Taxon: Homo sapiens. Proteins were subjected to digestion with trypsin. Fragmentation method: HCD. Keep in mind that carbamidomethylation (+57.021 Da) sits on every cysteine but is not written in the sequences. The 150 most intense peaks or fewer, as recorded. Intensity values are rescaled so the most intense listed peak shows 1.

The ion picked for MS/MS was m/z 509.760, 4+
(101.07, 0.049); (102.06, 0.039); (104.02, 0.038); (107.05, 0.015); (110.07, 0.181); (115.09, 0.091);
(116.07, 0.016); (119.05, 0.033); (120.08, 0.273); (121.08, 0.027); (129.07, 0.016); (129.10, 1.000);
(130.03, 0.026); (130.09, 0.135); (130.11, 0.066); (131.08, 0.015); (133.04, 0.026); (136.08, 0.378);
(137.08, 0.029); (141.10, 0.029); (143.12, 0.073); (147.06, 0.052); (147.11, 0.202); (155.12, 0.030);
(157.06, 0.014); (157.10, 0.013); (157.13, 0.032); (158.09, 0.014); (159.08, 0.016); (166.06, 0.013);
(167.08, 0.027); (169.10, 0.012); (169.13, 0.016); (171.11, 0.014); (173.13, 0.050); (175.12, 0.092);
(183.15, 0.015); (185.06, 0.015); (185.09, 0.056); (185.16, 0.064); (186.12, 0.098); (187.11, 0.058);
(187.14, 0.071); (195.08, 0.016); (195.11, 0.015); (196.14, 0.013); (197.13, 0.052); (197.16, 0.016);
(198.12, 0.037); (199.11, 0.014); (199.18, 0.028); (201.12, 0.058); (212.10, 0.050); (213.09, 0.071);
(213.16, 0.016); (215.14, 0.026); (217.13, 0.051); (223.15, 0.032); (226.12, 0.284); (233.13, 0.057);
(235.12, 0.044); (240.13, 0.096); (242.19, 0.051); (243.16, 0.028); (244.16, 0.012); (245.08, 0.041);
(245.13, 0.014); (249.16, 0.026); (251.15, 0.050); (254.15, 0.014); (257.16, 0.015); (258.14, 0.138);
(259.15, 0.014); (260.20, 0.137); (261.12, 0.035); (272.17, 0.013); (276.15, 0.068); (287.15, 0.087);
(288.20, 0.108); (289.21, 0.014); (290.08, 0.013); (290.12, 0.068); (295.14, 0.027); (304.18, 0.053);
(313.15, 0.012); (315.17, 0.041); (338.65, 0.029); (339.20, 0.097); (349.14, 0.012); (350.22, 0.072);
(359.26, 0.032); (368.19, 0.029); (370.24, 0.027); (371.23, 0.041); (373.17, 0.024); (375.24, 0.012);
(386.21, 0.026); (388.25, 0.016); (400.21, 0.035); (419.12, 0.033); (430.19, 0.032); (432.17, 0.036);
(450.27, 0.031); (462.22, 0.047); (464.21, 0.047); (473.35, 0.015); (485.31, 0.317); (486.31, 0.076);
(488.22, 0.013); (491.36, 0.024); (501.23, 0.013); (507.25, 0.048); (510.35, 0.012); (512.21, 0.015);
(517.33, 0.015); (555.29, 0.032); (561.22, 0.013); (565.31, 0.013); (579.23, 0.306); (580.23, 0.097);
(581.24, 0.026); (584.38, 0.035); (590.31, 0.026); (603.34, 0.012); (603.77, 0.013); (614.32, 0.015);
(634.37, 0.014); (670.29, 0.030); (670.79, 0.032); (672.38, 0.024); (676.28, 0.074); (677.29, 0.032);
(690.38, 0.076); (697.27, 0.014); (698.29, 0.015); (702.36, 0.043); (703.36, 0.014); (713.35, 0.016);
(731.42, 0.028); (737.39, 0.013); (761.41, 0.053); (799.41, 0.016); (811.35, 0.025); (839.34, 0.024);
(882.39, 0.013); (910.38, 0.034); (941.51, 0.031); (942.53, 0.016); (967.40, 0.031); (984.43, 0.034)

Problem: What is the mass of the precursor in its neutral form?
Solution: 2035.011 Da [(m/z − 1.00728) × 4].

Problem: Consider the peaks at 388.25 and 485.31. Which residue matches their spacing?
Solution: The peaks are 97.06 apart, matching proline (P) with residue mass 97.05.

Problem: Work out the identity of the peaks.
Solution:
- 101.07: immonium Q
- 102.06: immonium E
- 120.08: immonium F
- 121.08: immonium F iso1
- 129.10: y1-H2O
- 130.09: y1-NH3
- 130.11: y1-H2O iso1
- 133.04: immonium C(cam)
- 136.08: immonium Y
- 137.08: immonium Y iso1
- 147.11: y1
- 242.19: y2-H2O
- 243.16: y4(2+)
- 257.16: internal AGK
- 260.20: y2
- 287.15: b2-NH3
- 290.12: b4(2+)
- 304.18: b2
- 315.17: internal GKE
- 338.65: b5(2+)
- 339.20: internal PQL
- 370.24: y3-H2O
- 371.23: y3-NH3
- 373.17: internal KED
- 386.21: internal AGKE
- 388.25: y3
- 430.19: internal GKED
- 432.17: internal RCD
- 464.21: b3
- 485.31: y4
- 486.31: y4 iso1
- 561.22: b4-H2O
- 579.23: b4
- 580.23: b4 iso1
- 581.24: b4 iso2
- 584.38: y5
- 603.77: b10-H2O(2+)
- 670.29: b11(2+)
- 670.79: b11(2+) iso1
- 676.28: b5
- 677.29: b5 iso1
- 811.35: a6
- 839.34: b6
- 882.39: a7
- 910.38: b7
- 967.40: b8

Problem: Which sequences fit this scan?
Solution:
1. FRCDPYAGKEDIVPQLK (0.90)